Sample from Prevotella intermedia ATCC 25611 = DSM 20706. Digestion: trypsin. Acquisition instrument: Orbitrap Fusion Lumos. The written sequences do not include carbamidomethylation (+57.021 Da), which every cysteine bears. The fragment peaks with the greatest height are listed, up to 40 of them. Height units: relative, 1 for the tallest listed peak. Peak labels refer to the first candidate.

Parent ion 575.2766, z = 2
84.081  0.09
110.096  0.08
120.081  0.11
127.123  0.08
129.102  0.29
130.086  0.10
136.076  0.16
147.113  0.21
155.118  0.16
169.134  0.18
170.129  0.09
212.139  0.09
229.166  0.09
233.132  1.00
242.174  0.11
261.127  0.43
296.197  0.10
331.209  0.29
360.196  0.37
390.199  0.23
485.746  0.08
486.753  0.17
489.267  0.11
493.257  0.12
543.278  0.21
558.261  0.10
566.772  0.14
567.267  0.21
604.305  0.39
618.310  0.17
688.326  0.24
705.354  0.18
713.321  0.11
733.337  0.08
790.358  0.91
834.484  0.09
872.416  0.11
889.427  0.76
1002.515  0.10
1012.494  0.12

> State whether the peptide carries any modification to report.
Yes, specifically oxidation on M1.

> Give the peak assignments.
147.113 is y1 | 390.199 is y3 | 489.267 is y4 | 618.310 is y5 | 733.337 is y6 | 790.358 is y7 | 889.427 is y8 | 1002.515 is y9 | 261.127 is b2 | 360.196 is b3 | 129.102 is y1-18 | 130.086 is y1-17 | 296.197 is b3-64 | 233.132 is a2 | 543.278 is precursor-64(2+) | 84.081 is imm(K-17)

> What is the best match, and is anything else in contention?
M[+15.9949]LVGDEVNEK
Confidence in the match: almost certain, 99%